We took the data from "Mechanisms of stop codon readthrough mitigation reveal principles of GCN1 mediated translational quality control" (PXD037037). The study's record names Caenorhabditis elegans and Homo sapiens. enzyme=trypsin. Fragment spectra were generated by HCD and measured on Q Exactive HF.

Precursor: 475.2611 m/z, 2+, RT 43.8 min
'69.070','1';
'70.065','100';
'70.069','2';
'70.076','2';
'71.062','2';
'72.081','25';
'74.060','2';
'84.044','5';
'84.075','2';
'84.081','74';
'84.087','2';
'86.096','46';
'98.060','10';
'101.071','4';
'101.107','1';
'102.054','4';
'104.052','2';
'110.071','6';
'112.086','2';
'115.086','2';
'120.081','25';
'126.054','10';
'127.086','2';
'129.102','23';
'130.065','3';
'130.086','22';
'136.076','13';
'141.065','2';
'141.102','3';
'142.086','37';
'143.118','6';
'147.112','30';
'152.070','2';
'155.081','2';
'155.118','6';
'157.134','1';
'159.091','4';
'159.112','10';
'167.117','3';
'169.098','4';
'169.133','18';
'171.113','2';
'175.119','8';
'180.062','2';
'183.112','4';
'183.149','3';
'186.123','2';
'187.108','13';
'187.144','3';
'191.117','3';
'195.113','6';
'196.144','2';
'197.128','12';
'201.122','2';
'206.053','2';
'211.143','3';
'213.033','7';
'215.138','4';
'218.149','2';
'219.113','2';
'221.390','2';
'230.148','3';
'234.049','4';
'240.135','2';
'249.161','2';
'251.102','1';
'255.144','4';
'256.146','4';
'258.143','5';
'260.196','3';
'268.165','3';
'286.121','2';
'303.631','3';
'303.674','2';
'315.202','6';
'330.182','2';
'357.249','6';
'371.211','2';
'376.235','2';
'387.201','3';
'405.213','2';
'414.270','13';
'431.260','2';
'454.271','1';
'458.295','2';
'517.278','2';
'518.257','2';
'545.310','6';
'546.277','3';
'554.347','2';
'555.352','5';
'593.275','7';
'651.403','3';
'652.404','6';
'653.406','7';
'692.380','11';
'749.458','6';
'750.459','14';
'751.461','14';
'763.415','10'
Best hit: K(+58.01)AFMGPLK
How sure: fair
Observed mass: 948.508 Da
Marked peaks:
147.112 y1
260.196 y2
357.249 y3
414.270 y4
545.310 y5
692.380 y6
763.415 y7
258.143 b2
405.213 b3
593.275 b5
129.102 y1-H2O
130.086 y1-NH3
240.135 b2-H2O
387.201 b3-H2O
159.112 a1
230.148 a2
268.165 internal GPL
286.121 internal MGP
70.065 P immonium
84.081 K-NH3 immonium
86.096 L/I immonium
101.107 K immonium
104.052 M immonium
120.081 F immonium